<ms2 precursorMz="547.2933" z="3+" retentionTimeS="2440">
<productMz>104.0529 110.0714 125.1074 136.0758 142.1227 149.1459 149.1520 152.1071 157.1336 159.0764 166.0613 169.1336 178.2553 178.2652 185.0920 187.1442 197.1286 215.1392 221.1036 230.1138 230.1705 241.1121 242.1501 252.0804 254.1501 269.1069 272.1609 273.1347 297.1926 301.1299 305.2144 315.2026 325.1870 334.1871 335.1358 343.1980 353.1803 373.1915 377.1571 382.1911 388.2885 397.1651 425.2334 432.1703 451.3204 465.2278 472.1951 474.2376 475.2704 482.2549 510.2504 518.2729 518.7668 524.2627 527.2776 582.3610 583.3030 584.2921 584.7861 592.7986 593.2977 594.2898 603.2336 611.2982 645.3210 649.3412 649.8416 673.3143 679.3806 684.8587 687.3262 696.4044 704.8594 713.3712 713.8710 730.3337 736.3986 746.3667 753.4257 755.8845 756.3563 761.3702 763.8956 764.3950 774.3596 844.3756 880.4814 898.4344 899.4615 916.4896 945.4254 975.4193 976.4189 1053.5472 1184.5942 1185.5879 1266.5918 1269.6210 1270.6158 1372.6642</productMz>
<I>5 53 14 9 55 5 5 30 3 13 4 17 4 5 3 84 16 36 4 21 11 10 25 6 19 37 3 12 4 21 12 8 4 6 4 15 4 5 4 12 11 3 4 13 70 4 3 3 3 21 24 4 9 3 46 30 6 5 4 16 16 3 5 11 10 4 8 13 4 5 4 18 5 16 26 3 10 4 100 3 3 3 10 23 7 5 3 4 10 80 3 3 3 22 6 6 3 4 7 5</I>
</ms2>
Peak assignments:
m/z 451.3204: y1 +K(+304.21)
m/z 582.3610: y2 +M
m/z 696.4044: y3 +N
m/z 753.4257: y4 +G
m/z 916.4896: y5 +Y
m/z 1053.5472: y6 +H
m/z 527.2776: y6(2+)
m/z 1184.5942: y7 +M
m/z 592.7986: y7(2+)
m/z 649.3412: y8(2+) +I
m/z 684.8587: y9(2+) +A
m/z 713.3712: y10(2+) +G
m/z 763.8956: y11(2+) +T
m/z 215.1392: b2 +LT
m/z 272.1609: b3 +G
m/z 343.1980: b4 +A
m/z 679.3806: y3-17
m/z 736.3986: y4-17
m/z 899.4615: y5-17
m/z 518.7668: y6-17(2+)
m/z 704.8594: y10-17(2+)
m/z 197.1286: b2-18
m/z 254.1501: b3-18
m/z 325.1870: b4-18
m/z 187.1442: a2
m/z 315.2026: a4
m/z 159.0764: internal TG
m/z 230.1138: internal TGA
m/z 241.1121: internal MH-28
m/z 242.1501: internal GAI
m/z 269.1069: internal MH
m/z 273.1347: internal HY-28
m/z 301.1299: internal HY
m/z 335.1358: internal YGN
m/z 373.1915: internal GAIM
m/z 382.1911: internal IMH
m/z 432.1703: internal MHY
m/z 472.1951: internal HYGN
m/z 104.0529: Imm-M
m/z 110.0714: Imm-H
m/z 136.0758: Imm-Y
m/z 305.2144: intact tag
m/z 593.2977: y7(2+) 13C
m/z 713.8710: y10(2+) 13C
m/z 1185.5879: y7 13C
ID: LTGAIMHYGNMK(+304.21) [99%]
Theoretical neutral mass: 1638.8547 Da
Error: +2.1 ppm
Intensity explained: 69%
Bonds covered: 11 of 11
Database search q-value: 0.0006
Protein's organism: Mus musculus

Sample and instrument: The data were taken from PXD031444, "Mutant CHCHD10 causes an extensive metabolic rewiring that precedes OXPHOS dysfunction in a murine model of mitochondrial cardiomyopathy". The material is from Mus musculus. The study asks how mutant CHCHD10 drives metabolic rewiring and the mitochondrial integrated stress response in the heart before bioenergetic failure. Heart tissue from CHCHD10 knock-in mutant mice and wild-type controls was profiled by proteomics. Conditions of this sample: material: heart. Cleavage enzyme: trypsin. Instrument: Orbitrap Fusion Lumos (fragmentation by HCD).